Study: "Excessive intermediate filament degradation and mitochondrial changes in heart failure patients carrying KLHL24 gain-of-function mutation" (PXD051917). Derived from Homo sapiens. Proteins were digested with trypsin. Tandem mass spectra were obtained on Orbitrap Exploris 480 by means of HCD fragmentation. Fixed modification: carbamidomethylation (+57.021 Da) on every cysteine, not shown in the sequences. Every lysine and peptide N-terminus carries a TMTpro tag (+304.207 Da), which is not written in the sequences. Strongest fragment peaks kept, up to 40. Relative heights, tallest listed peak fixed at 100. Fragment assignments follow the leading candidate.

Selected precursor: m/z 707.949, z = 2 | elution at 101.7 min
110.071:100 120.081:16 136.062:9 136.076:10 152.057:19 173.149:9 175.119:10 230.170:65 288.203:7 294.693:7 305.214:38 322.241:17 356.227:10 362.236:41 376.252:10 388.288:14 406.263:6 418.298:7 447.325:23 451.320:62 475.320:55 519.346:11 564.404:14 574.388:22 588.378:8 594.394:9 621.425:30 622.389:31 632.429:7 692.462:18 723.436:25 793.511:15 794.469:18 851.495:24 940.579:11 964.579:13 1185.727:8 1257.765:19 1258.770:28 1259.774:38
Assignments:
- 451.32: y1
- 564.40: y2
- 621.43: y3
- 692.46: y4
- 793.51: y5
- 940.58: y6
- 362.24: b1
- 475.32: b2
- 622.39: b3
- 723.44: b4
- 794.47: b5
- 851.50: b6
- 964.58: b7
- 447.33: a2
- 594.39: a3
- 120.08: imm. F
- 305.21: cleaved tag
Possible sequences:
1) GIFTAGLK [99%]
Elemental formula: C54[13C]14H113N11[15N]4O16; Explained intensity: 50%; Backbone bonds with an ion: 7 of 7; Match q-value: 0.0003; From protein: Isoform 3 of Phosphatidate cytidylyltransferase, mitochondrial (TAMM41, Q96BW9-3); Protein's organism: Homo sapiens